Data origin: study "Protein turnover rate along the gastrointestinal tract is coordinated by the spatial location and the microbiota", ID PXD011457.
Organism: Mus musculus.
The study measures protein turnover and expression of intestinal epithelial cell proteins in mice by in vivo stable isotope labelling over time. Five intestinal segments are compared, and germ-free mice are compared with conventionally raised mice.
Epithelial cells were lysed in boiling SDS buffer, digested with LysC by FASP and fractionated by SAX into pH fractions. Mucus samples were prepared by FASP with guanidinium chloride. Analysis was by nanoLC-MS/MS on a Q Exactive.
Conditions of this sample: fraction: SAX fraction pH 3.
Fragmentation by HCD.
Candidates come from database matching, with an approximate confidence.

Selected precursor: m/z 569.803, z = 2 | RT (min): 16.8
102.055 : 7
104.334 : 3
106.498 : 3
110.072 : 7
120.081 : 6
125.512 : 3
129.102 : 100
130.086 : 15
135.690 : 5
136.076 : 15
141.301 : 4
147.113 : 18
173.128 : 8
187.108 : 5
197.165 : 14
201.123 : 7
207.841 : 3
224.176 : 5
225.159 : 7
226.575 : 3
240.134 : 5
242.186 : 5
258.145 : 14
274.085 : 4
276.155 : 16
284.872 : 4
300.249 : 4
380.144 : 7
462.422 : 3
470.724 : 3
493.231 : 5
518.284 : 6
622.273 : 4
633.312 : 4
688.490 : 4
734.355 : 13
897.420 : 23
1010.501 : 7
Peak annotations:
- 147.11: y1
- 276.16: y2
- 518.28: y4
- 633.31: y5
- 734.36: y6
- 897.42: y7
- 1010.50: y8
- 242.19: b2
- 129.10: y1-H2O
- 130.09: y1-NH3
- 258.15: y2-H2O
- 224.18: b2-H2O
- 225.16: b2-NH3
- 380.14: int YTD
- 493.23: int LYTD
- 102.06: immonium E
- 136.08: immonium Y
Peptide call: KLYTDLEEK - confident, 99%
PTMs: none
Formula: C51H83N11O18
Theoretical neutral mass: 1137.5918 Da
Matched intensity: 73%
Bonds covered: 7 of 8
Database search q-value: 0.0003
From protein: Thyroid hormone receptor interactor 11 (Trip11, B2RY51)
Species: Mus musculus
Observed mass: 1137.591 Da
Order not shown by the fragments: L6-E7